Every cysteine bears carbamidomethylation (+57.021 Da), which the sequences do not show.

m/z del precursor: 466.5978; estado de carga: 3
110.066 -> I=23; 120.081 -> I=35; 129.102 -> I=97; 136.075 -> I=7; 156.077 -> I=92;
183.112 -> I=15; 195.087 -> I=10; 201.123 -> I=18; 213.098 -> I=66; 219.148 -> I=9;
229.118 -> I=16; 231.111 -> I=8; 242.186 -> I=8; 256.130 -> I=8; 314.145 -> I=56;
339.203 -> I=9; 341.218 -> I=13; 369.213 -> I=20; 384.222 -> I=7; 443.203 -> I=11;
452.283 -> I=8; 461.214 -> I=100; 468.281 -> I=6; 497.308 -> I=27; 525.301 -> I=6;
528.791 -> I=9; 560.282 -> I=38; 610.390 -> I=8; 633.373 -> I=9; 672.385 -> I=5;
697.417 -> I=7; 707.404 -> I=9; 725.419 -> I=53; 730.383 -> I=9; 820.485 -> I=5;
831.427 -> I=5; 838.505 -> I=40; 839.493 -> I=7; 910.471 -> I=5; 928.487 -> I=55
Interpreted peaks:
m/z 156.077: y1
m/z 213.098: y2
m/z 314.145: y3
m/z 461.214: y4
m/z 231.111: y4^2
m/z 560.282: y5
m/z 730.383: y7
m/z 831.427: y8
m/z 928.487: y9
m/z 528.791: y10^2
m/z 229.118: b2
m/z 725.419: b7
m/z 838.505: b8
m/z 195.087: y2-H2O
m/z 443.203: y4-H2O
m/z 910.471: y9-H2O
m/z 452.283: b4-H2O
m/z 707.404: b7-H2O
m/z 820.485: b8-H2O
m/z 201.123: a2
m/z 242.186: internal LK
m/z 256.130: internal PTG
m/z 369.213: internal PTGL
m/z 384.222: internal KPTG
m/z 468.281: internal PTGLV
m/z 120.081: immonium F
Candidates:
- LDLKPTGLVFTGH, probability 99%
Monoisotopic mass: 1396.7715 Da; Error: +0.1 ppm; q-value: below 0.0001; Source protein: CS domain-containing protein (SMACR_02474, A0A8S8ZKS4); Residues: 41-53; Organism: Sordaria macrospora; Neutral mass: 1396.772 Da; Specificity: one end was not made by the enzyme; Order not shown by the fragments: L1-D2

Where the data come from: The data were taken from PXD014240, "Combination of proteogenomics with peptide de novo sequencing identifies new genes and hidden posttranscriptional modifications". Biological source: Sordaria macrospora. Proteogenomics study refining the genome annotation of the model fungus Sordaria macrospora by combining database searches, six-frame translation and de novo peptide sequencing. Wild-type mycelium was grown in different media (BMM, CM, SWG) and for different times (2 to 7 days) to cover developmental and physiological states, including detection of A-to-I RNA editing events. Digestion: trypsin.